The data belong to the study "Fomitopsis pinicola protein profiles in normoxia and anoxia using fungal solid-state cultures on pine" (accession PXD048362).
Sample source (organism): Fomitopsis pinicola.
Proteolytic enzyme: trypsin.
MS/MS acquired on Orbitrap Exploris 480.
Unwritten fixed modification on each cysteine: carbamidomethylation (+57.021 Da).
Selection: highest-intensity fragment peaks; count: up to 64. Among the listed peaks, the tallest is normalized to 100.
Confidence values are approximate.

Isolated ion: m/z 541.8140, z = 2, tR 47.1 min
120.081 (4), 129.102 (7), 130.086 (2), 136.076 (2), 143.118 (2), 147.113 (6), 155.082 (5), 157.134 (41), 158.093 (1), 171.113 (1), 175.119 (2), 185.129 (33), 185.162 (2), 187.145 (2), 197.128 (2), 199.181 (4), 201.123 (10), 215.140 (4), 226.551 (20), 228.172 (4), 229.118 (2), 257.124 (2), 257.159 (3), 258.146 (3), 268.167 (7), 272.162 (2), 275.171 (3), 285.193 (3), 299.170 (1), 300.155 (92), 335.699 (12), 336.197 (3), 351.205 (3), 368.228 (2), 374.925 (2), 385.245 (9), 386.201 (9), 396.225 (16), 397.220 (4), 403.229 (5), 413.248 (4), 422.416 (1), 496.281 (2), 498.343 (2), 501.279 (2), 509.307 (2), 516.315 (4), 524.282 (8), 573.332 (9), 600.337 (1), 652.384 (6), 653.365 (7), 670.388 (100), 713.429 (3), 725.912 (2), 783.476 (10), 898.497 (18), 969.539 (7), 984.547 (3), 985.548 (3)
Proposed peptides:
* LADLPGLQQK [99%]
Modified residues: none | Chemical formula: C48H83N13O15 | Theoretical neutral mass: 1081.6132 Da | Mass error: +0.3 ppm | Share of listed intensity explained: 81% | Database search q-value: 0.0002 | From protein: Dipeptidyl peptidase 3 (FOMPIDRAFT_1021141, S8ELQ5) | Location: 76-85 | Measured neutral mass: 1081.613 Da | Residues the ladder does not order: none
Peaks accounted for: y1-H2O 129.102, y1-NH3 130.086, GL-CO internal 143.118, y1 147.113, PG internal 155.082, a2 157.134, GL internal 171.113, b2 185.129, DL-CO internal 201.123, DL internal 229.118, QQ internal 257.124, y2-H2O 257.159, y2-NH3 258.146, LPG internal 268.167, a3 272.162, y2 275.171, GLQ internal 299.170, b3 300.155, y6++ 335.699, y3-NH3 386.201, PGLQ internal 396.225, y3 403.229, y4 516.315, PGLQQ internal 524.282, y5 573.332, y6-NH3 653.365, y6 670.388, y7 783.476, y8 898.497, y9 969.539